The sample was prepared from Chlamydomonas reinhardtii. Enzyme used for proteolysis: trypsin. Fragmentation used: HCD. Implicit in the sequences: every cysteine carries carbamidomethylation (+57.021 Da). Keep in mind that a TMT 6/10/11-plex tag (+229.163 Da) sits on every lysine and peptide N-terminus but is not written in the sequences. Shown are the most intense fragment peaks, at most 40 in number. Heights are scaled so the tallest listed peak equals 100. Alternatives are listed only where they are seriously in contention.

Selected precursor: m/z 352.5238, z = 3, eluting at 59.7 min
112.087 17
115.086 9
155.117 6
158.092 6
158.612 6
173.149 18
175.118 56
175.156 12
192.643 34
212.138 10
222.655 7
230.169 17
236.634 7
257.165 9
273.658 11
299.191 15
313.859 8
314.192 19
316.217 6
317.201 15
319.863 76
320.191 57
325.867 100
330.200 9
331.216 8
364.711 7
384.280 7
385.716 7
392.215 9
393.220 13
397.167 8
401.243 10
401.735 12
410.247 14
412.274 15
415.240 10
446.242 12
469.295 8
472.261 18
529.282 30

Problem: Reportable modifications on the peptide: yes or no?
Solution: Yes: phosphorylation on S1.

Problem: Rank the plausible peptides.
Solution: S(+79.97)LGGTRR
Confidence: confident

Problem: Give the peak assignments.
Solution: 112.087 R-NH3 immonium; 158.092 y1-NH3; 175.118 y1; 230.169 tag ion; 236.634 y4-NH3++; 273.658 y5++; 314.192 y2-NH3; 319.863 prec-H3PO4+++; 330.200 y6++; 331.216 y2; 397.167 b1; 412.274 b2-H3PO4; 415.240 y3-NH3; 469.295 b3-H3PO4; 472.261 y4-NH3; 529.282 y5-NH3

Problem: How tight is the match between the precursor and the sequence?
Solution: Using the theoretical m/z of 352.5235, one obtains an error of +0.8 ppm.

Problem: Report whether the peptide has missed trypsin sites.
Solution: The number of missed sites is 1: after R6.

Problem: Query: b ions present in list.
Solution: b1.

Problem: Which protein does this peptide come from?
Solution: PAS domain-containing protein (CHLRE_08g362050v5, A0A2K3DGK9), residues 1594 to 1600 (shared; other genes: 1).